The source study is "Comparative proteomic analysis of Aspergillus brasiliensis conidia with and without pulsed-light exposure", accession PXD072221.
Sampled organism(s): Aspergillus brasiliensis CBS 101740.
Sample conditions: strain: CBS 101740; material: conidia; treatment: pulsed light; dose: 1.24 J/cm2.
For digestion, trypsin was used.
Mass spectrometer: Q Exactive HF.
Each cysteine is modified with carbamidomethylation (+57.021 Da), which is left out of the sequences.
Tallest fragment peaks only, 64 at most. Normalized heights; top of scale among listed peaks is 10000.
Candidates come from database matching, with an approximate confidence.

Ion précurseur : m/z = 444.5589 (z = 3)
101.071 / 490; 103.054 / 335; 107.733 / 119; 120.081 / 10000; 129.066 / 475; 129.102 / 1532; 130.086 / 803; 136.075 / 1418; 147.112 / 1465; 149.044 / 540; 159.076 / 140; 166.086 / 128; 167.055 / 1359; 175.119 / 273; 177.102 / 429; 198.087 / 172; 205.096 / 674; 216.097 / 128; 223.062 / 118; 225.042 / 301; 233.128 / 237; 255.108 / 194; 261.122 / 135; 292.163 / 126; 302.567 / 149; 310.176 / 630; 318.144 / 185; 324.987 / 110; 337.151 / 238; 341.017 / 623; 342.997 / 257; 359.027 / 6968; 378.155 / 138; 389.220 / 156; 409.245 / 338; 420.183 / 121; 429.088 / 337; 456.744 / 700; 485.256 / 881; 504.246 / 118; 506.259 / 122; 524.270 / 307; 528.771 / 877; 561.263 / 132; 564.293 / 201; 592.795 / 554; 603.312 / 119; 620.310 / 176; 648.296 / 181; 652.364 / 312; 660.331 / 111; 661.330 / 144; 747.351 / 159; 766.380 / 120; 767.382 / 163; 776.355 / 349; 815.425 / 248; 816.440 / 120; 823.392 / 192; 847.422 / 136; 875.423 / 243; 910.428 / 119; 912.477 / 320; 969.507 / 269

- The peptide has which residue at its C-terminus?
  It is lysine (K).

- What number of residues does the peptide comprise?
  A total of 12 residues.

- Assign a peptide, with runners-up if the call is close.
  FGASGPYKDVYK
Estimated confidence: 99%

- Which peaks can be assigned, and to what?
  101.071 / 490 internal GA-CO; 103.054 / 335 n/a; 107.733 / 119 n/a; 120.081 / 10000 immonium F; 129.066 / 475 internal GA; 129.102 / 1532 y1-H2O; 130.086 / 803 y1-NH3; 136.075 / 1418 immonium Y; 147.112 / 1465 y1; 149.044 / 540 n/a; 159.076 / 140 internal AS; 166.086 / 128 n/a; 167.055 / 1359 n/a; 175.119 / 273 n/a; 177.102 / 429 a2; 198.087 / 172 internal GAS-H2O; 205.096 / 674 b2; 216.097 / 128 internal GAS; 223.062 / 118 n/a; 225.042 / 301 n/a; 233.128 / 237 internal PY-CO; 255.108 / 194 n/a; 261.122 / 135 internal PY; 292.163 / 126 y2-H2O; 302.567 / 149 n/a; 310.176 / 630 y2; 318.144 / 185 internal GPY; 324.987 / 110 n/a; 337.151 / 238 n/a; 341.017 / 623 n/a; 342.997 / 257 n/a; 359.027 / 6968 n/a; 378.155 / 138 n/a; 389.220 / 156 internal PYK; 409.245 / 338 y3; 420.183 / 121 b5; 429.088 / 337 n/a; 456.744 / 700 y7^2; 485.256 / 881 y8^2; 504.246 / 118 internal PYKD; 506.259 / 122 y4-H2O; 524.270 / 307 y4; 528.771 / 877 y9^2; 561.263 / 132 n/a; 564.293 / 201 y10^2; 592.795 / 554 y11^2; 603.312 / 119 internal PYKDV; 620.310 / 176 n/a; 648.296 / 181 n/a; 652.364 / 312 y5; 660.331 / 111 n/a; 661.330 / 144 n/a; 747.351 / 159 n/a; 766.380 / 120 internal PYKDVY; 767.382 / 163 n/a; 776.355 / 349 n/a; 815.425 / 248 y6; 816.440 / 120 n/a; 823.392 / 192 n/a; 847.422 / 136 n/a; 875.423 / 243 n/a; 910.428 / 119 n/a; 912.477 / 320 y7; 969.507 / 269 y8

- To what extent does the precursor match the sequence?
  Error in ppm: -0.7 (calculated m/z 444.5592).

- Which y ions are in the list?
  y1, y2, y3, y4, y5, y6, y7, y8, y9, y10 and y11.